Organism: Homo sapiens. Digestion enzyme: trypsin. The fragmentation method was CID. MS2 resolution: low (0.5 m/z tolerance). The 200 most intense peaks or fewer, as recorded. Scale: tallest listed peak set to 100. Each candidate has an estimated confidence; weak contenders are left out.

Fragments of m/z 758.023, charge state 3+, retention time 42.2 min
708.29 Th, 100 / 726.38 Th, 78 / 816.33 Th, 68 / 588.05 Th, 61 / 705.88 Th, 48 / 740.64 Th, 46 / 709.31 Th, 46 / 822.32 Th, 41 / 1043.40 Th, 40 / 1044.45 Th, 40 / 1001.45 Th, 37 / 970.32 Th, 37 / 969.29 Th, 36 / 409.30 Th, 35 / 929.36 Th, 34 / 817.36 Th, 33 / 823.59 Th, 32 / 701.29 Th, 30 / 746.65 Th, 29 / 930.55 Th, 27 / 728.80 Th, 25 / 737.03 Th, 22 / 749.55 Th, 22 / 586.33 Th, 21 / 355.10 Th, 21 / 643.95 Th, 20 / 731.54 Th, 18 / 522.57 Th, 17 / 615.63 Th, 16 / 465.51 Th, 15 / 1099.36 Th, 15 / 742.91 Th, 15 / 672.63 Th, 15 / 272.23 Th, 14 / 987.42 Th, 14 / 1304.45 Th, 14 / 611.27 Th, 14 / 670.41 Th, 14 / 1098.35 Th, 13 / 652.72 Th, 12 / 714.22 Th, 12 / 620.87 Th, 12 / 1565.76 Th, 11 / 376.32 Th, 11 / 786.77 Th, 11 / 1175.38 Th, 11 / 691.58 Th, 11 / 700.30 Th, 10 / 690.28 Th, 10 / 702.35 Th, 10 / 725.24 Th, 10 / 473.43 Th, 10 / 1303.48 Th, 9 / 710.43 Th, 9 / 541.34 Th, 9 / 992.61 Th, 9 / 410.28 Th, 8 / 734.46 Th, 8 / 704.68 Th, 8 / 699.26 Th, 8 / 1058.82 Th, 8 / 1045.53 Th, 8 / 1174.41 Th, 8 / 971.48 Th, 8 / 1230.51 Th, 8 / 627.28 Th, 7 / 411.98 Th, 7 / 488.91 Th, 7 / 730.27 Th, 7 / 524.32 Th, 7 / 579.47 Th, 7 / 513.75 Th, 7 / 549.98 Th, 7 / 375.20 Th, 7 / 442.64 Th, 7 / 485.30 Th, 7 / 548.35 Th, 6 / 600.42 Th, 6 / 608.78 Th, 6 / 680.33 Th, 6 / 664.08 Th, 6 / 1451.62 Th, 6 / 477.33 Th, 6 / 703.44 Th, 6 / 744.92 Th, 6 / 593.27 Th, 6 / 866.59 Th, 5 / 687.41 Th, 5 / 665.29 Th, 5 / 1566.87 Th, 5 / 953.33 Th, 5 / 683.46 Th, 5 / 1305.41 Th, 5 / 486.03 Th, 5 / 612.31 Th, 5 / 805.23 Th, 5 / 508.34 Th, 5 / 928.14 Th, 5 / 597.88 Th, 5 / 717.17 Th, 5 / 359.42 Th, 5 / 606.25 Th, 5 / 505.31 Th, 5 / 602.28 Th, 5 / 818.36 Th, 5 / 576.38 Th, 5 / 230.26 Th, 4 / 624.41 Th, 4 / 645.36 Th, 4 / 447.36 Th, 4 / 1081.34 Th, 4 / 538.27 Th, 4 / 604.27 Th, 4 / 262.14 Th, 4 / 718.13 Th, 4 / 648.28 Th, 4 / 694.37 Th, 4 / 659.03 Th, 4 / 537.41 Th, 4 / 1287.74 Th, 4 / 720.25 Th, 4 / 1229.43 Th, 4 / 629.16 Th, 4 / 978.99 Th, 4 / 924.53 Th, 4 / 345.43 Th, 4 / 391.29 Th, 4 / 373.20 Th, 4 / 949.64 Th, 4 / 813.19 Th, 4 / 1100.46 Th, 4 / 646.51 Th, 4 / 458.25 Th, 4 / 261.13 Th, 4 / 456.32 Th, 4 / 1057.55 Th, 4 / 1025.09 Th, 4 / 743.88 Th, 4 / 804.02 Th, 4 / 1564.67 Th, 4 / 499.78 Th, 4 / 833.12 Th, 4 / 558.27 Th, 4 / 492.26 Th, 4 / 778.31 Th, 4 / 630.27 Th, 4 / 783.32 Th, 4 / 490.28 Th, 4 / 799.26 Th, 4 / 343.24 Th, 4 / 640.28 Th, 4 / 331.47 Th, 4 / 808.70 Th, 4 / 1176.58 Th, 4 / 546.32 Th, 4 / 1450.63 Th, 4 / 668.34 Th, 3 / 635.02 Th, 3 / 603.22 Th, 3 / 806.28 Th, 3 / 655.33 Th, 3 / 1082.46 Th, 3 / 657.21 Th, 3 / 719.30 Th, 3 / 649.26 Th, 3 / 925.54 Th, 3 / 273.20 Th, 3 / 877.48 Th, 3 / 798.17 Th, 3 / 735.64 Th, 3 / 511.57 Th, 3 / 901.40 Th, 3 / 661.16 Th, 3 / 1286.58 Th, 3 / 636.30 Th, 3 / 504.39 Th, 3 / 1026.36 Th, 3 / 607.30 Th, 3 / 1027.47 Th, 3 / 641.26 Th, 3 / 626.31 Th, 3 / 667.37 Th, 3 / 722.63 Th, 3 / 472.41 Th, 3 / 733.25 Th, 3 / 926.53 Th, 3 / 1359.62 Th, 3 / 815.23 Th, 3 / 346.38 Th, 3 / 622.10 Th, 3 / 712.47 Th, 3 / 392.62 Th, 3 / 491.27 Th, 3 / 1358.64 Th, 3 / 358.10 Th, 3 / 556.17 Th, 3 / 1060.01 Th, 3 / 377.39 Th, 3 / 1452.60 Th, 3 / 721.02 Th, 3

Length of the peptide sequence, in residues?
The peptide has 17 residues.

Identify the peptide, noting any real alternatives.
(+229.16)-ENIDDLNMEFNPSDHPR, probability 0.99

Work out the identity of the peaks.
272.23 = y2, 409.30 = y3, 410.28 = y3+i, 473.43 = b2, 586.33 = b3, 588.05 = b8^2, 611.27 = y5, 612.31 = y5+i, 615.63 = y10^2, 652.72 = b9^2, 672.63 = y11^2, 690.28 = y6-18, 701.29 = b4, 702.35 = b4+i, 708.29 = y6, 709.31 = y6+i, 728.80 = y12^2, 786.77 = y13^2, 816.33 = b5, 817.36 = b5+i, 822.32 = y7, 929.36 = b6, 969.29 = y8, 1043.40 = b7, 1098.35 = y9, 1174.41 = b8, 1229.43 = y10, 1303.48 = b9, 1450.63 = b10, 1564.67 = b11

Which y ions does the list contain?
y2, y3, y5, y6, y7, y8, y9, y10, y11, y12 and y13.

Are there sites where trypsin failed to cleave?
None present.

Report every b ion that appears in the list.
b2, b3, b4, b5, b6, b7, b8, b9, b10 and b11.

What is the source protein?
Cyclin-Y (CCNY, Q8ND76), residues 48 to 64.